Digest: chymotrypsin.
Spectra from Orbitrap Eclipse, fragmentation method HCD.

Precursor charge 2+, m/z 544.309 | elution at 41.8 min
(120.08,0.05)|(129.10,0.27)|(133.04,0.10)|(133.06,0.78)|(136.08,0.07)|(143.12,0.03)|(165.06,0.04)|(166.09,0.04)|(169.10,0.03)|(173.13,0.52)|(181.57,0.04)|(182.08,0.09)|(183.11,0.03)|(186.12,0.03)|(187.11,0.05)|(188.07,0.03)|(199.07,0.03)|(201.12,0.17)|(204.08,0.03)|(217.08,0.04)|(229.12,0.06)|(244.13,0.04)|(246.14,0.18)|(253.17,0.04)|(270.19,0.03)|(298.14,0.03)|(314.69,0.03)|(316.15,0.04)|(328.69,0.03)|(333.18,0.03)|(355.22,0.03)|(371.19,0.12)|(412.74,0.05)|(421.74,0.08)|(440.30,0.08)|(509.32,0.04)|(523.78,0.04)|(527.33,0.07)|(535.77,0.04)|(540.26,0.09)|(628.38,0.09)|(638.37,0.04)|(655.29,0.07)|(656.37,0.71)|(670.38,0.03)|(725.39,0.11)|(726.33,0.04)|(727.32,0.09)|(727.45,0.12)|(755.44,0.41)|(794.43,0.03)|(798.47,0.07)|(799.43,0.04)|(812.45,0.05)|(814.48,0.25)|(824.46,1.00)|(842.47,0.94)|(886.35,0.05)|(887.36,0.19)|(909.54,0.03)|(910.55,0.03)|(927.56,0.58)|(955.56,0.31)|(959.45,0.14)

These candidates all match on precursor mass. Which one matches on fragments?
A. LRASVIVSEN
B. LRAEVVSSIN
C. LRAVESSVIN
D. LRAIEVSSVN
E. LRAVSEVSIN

Answer: E, LRAVSEVSIN.

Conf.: 0.99
Fragment assignments:
133.06 y1
169.10 int(VS-H2O)
173.13 int(SI-CO)
183.11 int(SI-H2O)
187.11 int(VS)
199.07 int(SE-H2O)
201.12 int(SI)
217.08 int(SE)
229.12 y2-NH3
246.14 y2
253.17 b2-NH3
270.19 b2
316.15 y3-NH3
328.69 b6^2+
333.18 y3
412.74 b8-H2O^2+
421.74 b8^2+
440.30 b4
509.32 b5-H2O
527.33 b5
628.38 a6
638.37 b6-H2O
656.37 b6
727.45 a7
755.44 b7
814.48 a8
824.46 b8-H2O
842.47 b8
927.56 a9
955.56 b9